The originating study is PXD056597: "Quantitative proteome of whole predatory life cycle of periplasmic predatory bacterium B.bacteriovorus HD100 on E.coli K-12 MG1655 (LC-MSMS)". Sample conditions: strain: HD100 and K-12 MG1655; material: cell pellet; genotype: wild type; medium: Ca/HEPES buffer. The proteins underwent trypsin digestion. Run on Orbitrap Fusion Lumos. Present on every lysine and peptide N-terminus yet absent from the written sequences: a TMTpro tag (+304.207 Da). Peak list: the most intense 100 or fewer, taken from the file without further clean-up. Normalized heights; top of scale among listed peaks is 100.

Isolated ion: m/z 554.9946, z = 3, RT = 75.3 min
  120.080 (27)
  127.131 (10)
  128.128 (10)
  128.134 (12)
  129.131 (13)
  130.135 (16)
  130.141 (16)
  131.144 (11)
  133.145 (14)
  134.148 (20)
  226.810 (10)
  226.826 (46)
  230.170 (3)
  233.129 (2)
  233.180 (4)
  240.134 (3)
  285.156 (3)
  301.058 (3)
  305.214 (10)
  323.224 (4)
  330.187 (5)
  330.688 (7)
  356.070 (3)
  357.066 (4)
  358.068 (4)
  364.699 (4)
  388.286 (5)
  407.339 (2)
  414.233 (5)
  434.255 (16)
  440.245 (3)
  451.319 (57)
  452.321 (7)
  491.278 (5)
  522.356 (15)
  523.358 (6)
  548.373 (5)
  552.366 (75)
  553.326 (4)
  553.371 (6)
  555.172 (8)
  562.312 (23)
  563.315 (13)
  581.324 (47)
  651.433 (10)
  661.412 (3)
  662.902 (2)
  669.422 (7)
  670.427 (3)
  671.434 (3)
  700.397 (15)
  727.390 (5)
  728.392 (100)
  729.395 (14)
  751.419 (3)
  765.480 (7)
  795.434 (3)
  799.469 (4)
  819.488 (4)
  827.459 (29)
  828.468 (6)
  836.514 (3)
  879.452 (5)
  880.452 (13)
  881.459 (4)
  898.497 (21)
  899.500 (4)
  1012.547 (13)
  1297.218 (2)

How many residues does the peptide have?
Its length is 9 residues.

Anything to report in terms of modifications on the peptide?
None.

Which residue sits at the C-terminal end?
K (lysine).

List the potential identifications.
1) EFFVANVTK (confidence 0.99)

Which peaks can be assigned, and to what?
y(1)+ 451.32, y(2)+ 552.37, y(3)+ 651.43, y(4)+ 765.48, y(5)+ 836.51, b(1)+ 434.26, b(2)+ 581.32, b(3)+ 728.39, b(4)+ 827.46, b(5)+ 898.50, b(6)+ 1012.55, y(5)-NH3+ 819.49, a(2)+ 553.33, a(3)+ 700.40, a(4)+ 799.47, VAN internal 285.16, immonium F 120.08, cleaved tag 305.21, reporter ion 127.13, reporter ion 128.13, reporter ion 128.13, reporter ion 129.13, reporter ion 130.14, reporter ion 130.14, reporter ion 131.14, reporter ion 133.15, reporter ion 134.15, y(1)+ isotope 452.32, y(2)+ isotope 553.37, b(3)+ isotope 729.40, b(4)+ isotope 828.47, b(5)+ isotope 899.50

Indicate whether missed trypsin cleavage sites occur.
No site was missed.

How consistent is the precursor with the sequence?
Using the theoretical m/z of 554.9952, one obtains an error of -1.1 ppm.